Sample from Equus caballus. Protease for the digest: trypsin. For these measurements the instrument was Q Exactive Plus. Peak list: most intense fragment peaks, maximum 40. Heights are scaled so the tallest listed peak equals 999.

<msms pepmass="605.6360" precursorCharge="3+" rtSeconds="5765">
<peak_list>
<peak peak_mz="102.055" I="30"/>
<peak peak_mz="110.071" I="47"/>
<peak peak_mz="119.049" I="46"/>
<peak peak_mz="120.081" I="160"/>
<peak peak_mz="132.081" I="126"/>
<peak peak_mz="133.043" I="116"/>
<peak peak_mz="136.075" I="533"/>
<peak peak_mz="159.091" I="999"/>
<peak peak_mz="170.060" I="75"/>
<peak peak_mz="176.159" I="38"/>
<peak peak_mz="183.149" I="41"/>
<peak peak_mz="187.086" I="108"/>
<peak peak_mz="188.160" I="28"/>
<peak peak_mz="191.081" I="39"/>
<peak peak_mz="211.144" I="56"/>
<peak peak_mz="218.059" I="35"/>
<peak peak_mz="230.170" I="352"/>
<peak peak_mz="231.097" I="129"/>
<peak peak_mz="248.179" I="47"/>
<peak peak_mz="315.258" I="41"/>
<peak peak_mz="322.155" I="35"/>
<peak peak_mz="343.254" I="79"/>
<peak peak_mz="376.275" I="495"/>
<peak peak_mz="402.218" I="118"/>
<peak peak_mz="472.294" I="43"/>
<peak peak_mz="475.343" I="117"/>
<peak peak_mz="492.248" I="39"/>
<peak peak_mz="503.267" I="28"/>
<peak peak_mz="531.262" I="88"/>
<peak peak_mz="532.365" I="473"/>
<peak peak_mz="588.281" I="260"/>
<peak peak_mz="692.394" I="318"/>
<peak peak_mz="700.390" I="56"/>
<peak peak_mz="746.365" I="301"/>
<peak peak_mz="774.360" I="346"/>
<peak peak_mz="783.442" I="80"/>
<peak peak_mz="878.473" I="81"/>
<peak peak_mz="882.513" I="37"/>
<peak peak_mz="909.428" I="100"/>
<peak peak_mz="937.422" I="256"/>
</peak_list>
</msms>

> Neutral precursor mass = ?
Evaluating 3 × (m/z − 1.00728) gives 1813.886 Da.

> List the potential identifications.
(tmt)-GDEGWYWC(cam)GVK(tmt)
Est. probability: 0.99

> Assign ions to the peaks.
imm(E): 102.055
imm(C(cam)): 133.043
imm(Y): 136.075
imm(W): 159.091
int. C(cam)G: 218.059
intact tag: 230.170
y1: 376.275
b2: 402.218
y2: 475.343
a3: 503.267
b3: 531.262
y3: 532.365
b4: 588.281
y4: 692.394
a5: 746.365
b5: 774.360
y5: 878.473
a6: 909.428
b6: 937.422

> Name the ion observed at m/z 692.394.
Peak at m/z 692.394, assigned y4: the last 4 residues (CGVK), charge 1+.

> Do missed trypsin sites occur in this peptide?
None were missed.

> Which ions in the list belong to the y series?
y1, y2, y3, y4 and y5.

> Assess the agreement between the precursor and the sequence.
The calculated value is m/z 605.6361, and the resulting error is -0.1 ppm.